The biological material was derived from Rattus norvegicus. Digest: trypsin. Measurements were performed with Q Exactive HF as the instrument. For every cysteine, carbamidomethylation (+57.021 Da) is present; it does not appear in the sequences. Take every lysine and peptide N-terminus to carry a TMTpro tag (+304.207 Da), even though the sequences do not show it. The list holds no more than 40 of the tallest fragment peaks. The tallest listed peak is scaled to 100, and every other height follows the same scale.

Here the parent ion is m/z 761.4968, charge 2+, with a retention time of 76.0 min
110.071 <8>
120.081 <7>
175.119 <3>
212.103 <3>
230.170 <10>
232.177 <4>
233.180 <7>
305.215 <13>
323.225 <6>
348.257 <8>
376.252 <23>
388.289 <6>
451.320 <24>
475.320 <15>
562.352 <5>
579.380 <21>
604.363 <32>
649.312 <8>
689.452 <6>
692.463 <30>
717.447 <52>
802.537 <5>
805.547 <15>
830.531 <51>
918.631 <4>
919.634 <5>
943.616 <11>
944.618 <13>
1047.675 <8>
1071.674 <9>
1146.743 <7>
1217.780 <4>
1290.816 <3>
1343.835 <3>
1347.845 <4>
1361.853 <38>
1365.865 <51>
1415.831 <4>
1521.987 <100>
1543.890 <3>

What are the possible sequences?
AVELIIQK
Confidence: 99%

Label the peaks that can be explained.
305.215 [cleaved tag], 348.257 [a1], 376.252 [b1], 451.320 [y1], 475.320 [b2], 562.352 [y2-NH3], 579.380 [y2], 604.363 [b3], 689.452 [a4], 692.463 [y3], 717.447 [b4], 802.537 [a5], 805.547 [y4], 830.531 [b5], 918.631 [y5], 919.634 [y5 isotope], 943.616 [b6], 944.618 [b6 isotope], 1047.675 [y6], 1071.674 [b7], 1146.743 [y7], 1521.987 [prec]

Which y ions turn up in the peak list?
y1, y2, y3, y4, y5, y6 and y7.

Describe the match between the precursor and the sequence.
m/z calculated: 761.4966. Resulting error: +0.2 ppm.